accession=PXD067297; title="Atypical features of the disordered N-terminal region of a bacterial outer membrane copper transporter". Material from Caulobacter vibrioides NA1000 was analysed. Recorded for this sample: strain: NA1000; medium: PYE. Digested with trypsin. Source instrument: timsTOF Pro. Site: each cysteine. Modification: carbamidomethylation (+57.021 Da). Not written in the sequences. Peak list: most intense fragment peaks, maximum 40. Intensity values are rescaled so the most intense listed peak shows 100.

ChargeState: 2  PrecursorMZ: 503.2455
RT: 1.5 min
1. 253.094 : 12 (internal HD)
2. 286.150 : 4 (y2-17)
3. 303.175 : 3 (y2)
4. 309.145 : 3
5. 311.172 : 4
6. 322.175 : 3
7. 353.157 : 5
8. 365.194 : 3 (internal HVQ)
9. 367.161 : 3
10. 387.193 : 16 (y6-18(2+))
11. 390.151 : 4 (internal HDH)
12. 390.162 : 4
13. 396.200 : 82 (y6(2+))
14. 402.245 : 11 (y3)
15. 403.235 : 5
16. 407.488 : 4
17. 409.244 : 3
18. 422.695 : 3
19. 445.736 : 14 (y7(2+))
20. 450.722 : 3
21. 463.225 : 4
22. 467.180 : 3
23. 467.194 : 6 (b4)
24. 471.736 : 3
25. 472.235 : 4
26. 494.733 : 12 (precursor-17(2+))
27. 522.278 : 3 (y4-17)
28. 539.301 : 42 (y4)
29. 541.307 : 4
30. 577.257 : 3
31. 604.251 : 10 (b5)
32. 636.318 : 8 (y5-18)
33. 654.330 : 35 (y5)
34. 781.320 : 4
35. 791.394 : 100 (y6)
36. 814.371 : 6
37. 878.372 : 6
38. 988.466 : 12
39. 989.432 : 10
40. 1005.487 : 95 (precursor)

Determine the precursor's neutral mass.
By the relation M = (m/z − 1.00728) × 2, M is 1004.476 Da.

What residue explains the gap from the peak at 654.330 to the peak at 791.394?
The step is 137.064; histidine (H) has residue mass 137.059 and matches it.

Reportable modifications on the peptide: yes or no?
No, none to report.

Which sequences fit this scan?
DVHDHVQR
Confidence: 0.99